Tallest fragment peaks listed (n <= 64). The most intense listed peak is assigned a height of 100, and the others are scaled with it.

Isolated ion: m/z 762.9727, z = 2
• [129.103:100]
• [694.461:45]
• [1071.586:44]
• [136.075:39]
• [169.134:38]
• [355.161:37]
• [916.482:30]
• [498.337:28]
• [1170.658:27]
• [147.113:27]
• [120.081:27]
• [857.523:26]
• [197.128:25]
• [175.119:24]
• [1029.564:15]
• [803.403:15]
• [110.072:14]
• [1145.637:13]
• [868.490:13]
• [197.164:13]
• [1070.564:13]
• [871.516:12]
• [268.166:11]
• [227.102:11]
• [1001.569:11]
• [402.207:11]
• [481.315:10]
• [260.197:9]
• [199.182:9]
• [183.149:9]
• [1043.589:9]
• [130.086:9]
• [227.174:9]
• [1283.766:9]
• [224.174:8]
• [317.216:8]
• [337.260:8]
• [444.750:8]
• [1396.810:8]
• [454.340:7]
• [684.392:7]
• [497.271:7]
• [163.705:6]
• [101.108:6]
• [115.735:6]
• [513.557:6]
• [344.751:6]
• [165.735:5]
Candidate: KLLVEALDVNIGIK
Estimated probability: 99%
Monoisotopic mass: 1523.9287 Da
Precursor mass error: +1.4 ppm
Share of listed intensity explained: 33%
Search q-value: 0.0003
Source protein: Gamma-butyrobetaine dioxygenase (BBOX1, O75936)
Observed mass: 1523.931 Da
Ions assigned: {"y1": 147.113, "y2": 260.197, "y3": 317.216, "y8": 871.516, "y10": 1071.586, "y11": 1170.658, "y12": 1283.766, "b4": 454.340, "y1-H2O": 129.103, "y1-NH3": 130.086, "b2-H2O": 224.174, "b3-H2O": 337.260, "a1": 101.108}

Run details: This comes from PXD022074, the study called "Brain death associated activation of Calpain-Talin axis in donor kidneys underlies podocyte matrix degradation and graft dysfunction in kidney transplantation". Sample from Homo sapiens. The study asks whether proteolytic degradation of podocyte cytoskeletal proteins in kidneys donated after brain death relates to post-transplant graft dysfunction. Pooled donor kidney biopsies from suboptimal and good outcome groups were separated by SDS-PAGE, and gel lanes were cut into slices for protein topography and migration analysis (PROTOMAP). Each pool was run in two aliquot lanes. The sample: run type: fraction series; material: kidney cortex biopsy, pooled; fraction: gel slice 15. The proteins were cleaved with trypsin. Spectra were acquired on Q Exactive HF.